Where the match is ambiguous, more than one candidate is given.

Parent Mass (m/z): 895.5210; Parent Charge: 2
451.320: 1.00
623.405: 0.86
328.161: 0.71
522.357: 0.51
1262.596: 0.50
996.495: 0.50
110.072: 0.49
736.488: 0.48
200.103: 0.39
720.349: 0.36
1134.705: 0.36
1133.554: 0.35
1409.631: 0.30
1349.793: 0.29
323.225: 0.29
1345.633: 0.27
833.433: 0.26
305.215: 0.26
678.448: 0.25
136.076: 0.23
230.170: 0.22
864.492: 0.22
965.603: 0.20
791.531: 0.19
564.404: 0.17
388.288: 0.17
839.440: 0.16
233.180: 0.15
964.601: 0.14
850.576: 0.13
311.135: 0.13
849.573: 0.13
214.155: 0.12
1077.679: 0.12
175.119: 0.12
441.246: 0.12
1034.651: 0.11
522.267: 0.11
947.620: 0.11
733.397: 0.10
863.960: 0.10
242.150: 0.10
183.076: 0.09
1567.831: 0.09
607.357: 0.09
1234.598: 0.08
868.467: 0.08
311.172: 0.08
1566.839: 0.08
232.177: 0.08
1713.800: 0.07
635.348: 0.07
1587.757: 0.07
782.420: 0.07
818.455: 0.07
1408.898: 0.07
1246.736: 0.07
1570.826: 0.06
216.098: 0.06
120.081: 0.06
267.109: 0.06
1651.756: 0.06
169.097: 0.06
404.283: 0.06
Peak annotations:
451.320  y1
522.357  y2
623.405  y3
736.488  y4
849.573  y5
964.601  y6
1077.679  y7
1134.705  y8
1349.793  y10
200.103  b2
328.161  b3
441.246  b4
183.076  b2-NH3
311.135  b3-NH3
305.215  intact tag
850.576  y5 13C
Possible sequences:
1) AQQISQGLDLLTAK(+304.21) (near certain, 99%)
Modified residues: a TMTpro tag on K14 | Theoretical neutral mass: 1789.0270 Da | Precursor error: +0.2 ppm | Explained intensity: 43% | Bond coverage: 11 of 13 | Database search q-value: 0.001 | Observed mass: 1789.027 Da

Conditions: Sampled organism(s): Python bivittatus. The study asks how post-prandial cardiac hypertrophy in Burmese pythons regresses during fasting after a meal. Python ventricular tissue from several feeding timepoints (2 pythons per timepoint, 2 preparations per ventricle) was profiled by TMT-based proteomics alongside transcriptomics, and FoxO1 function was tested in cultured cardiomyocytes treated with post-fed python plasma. Experimental condition: material: heart ventricle tissue; mixed: pooled feeding timepoints (TMT multiplex). Proteins were subjected to digestion with trypsin. Acquisition was done on Q Exactive HF-X. Where isotope peaks gave a fragment's charge, it was converted to its singly charged m/z.